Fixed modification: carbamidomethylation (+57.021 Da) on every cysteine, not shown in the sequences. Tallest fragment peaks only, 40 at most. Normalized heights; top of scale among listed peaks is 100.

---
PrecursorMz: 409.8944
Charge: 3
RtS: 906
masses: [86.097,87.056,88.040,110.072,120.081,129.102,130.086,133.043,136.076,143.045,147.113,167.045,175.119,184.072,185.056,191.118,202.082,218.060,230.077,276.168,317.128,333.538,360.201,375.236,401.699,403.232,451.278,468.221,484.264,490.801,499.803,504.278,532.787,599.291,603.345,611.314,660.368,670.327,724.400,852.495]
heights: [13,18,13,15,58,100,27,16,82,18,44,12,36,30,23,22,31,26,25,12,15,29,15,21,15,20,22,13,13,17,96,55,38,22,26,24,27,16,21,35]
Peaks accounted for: 147.113 -> y1, 451.278 -> y7 2+, 499.803 -> y8 2+, 333.538 -> y8 3+, 230.077 -> b2, 129.102 -> y1-H2O, 130.086 -> y1-NH3, 490.801 -> y8-H2O 2+, 87.056 -> a1, 202.082 -> a2, 611.314 -> int. PDRLE, 724.400 -> int. PDRLEL, 86.097 -> imm L/I, 88.040 -> imm D
Rank 1: NDPDRLELKK
Assignment confidence: 90%
Lower-ranked matches: none in contention
Modifications: none | Monoisotopic mass: 1226.6619 Da | Precursor mass error: -0.4 ppm | Matched intensity: 41% | Cleavages seen: 3 of 9 | Protein match: Large ribosomal subunit protein bL33 (rpmG, Q0RRU1) | Protein positions: 30-39 | Neutral mass: 1226.661 Da

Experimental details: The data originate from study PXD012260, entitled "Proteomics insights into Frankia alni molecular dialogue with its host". Source species: Frankia alni ACN14a. The sample: strain: ACN14a. Digest: trypsin. The instrument in this experiment was Q Exactive.